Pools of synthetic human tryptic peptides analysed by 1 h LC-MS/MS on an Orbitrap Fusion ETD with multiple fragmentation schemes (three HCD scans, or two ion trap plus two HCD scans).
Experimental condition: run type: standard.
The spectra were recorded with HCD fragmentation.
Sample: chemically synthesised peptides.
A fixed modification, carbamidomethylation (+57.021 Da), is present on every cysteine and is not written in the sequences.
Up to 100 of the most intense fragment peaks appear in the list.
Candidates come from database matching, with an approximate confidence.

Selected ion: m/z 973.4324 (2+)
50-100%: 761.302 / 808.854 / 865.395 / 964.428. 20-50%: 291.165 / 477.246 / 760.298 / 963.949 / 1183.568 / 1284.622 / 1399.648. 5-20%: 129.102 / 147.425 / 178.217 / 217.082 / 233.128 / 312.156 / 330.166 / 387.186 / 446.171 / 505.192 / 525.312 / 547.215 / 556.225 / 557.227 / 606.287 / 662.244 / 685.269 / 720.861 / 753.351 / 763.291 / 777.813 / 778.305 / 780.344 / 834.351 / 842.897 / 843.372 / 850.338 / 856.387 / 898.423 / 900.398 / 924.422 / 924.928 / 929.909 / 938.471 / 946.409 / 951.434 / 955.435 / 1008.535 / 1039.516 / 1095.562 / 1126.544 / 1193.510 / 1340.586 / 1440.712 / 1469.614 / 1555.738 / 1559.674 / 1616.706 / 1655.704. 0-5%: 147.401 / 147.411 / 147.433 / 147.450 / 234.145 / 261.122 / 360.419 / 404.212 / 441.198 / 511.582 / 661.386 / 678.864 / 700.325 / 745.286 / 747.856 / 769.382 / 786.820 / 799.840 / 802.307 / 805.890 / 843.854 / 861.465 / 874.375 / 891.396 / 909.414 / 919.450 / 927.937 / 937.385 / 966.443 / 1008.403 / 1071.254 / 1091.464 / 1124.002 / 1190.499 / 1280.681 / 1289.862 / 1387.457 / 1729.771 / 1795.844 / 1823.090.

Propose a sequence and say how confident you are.
#1 SELGCDTGSTGKFEWGSK, confident, 99%

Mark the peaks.
865.395: y16^2+, 964.428: p-H2O^2+, 808.854: y15^2+, 1284.622: y12, 1183.568: y11, 1399.648: y13, 291.165: y3, 477.246: y4, 1616.706: y15, 1039.516: y9, 1469.614: b14, 217.082: b2, 938.471: y8, 780.344: y14^2+, 753.351: y6, 662.244: b6, 1126.544: y10, 1655.704: b15, 606.287: y5, 1559.674: y14, 856.387: y16-H2O^2+, 763.291: b7, 330.166: b3, 547.215: b5, 129.102: y1-H2O, 446.171: internal LGCD, 387.186: b4, 1340.586: b13, 929.909: y17^2+, 1193.510: b12, 312.156: b3-H2O, 799.840: y15-H2O^2+, 234.145: y2, 700.325: y13^2+, 1729.771: y16, 802.307: b8-H2O, 745.286: b7-H2O, 1008.403: b10

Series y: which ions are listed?
y2, y3, y4, y5, y6, y8, y9, y10, y11, y12, y13, y14, y15, y16 and y17.